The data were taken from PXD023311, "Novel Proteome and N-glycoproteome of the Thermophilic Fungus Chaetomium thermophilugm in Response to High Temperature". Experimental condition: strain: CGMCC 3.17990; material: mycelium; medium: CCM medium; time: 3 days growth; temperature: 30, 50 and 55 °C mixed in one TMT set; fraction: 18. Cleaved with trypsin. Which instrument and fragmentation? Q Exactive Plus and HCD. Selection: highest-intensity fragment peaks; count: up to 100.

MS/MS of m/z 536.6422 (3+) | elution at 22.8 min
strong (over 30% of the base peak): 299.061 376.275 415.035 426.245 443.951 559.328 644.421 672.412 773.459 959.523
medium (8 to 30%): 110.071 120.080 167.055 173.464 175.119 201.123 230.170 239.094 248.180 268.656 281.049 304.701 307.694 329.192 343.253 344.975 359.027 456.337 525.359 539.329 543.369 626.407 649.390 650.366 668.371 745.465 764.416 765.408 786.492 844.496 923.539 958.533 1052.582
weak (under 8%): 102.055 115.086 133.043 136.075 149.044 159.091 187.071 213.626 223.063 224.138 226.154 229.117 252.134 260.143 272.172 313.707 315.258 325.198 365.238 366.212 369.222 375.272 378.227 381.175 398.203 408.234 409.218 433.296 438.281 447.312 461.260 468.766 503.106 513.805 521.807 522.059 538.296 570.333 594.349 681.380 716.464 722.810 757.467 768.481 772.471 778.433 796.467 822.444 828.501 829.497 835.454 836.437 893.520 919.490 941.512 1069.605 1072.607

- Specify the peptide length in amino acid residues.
  Length: 10 residues.

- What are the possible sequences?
  1. [TMT6plex]-LISTQ[Deamidated]ADLC[Carbamidomethyl]K[TMT6plex] | confident

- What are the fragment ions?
  133.04,imm. C(cam)
230.17,cleaved tag
260.14,y2-NH3(2+)
268.66,y2(2+)
315.26,a1
325.20,y3(2+)
343.25,b1
376.28,y1
456.34,b2
525.36,b3-H2O
543.37,b3
626.41,b4-H2O
644.42,b4
649.39,y3
745.47,a5
764.42,y4
773.46,b5
835.45,y5
844.50,b6
941.51,b7-H2O
959.52,b7
1072.61,b8